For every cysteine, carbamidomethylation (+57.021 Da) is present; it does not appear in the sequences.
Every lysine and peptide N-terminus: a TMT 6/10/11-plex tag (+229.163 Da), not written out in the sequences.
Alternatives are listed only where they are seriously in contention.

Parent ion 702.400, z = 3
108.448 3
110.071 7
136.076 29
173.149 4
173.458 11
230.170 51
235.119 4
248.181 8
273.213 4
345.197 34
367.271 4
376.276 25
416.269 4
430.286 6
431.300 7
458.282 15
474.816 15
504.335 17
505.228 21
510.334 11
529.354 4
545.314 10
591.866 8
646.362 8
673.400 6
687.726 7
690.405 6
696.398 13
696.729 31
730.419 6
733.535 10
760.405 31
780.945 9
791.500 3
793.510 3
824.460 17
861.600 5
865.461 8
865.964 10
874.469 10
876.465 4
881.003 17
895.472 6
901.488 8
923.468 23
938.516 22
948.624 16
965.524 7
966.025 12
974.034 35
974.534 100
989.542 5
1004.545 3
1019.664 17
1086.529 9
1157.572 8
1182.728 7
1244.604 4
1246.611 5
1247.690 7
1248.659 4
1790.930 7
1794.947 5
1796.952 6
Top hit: DISTNYYASQKK 99%
Theoretical neutral mass: 2104.1773 Da; Intensity explained: 58%; Bond coverage: 11 of 11; Taxon: Homo sapiens; Precursor neutral mass: 2104.178 Da; Order not shown by the fragments: none
Fragment matches: Y immonium 136.076 | cleaved tag 230.170 | b1 345.197 | y2²⁺ 367.271 | y1 376.276 | a2 430.286 | y3²⁺ 431.300 | b2 458.282 | y4²⁺ 474.816 | y5²⁺ 510.334 | b3 545.314 | y6²⁺ 591.866 | b4 646.362 | y7²⁺ 673.400 | prec-H2O³⁺ 696.398 | prec-NH3³⁺ 696.729 | y8²⁺ 730.419 | y2 733.535 | b5 760.405 | y9²⁺ 780.945 | y10²⁺ 824.460 | y3 861.600 | b11²⁺ 865.461 | b11²⁺+i 865.964 | y11²⁺ 881.003 | a6 895.472 | b6 923.468 | y4 948.624 | y5 1019.664 | b7 1086.529 | b8 1157.572 | y6 1182.728 | b9 1244.604
Probably co-isolated: SVLGEADQK, charge 2, m/z 702.91; its peaks: b2 416.269 | y2 504.335 | b3 529.354 | y6 876.465 | b7 901.488 | y7 989.542

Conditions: The origin of the sample is Homo sapiens. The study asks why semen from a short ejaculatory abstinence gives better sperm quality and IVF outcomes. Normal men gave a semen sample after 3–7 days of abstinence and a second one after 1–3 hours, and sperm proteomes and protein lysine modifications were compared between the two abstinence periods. Sample details: material: sperm from semen; clinical group: normal. The digesting enzyme was trypsin. The instrument was Orbitrap Fusion, and the fragmentation method was HCD.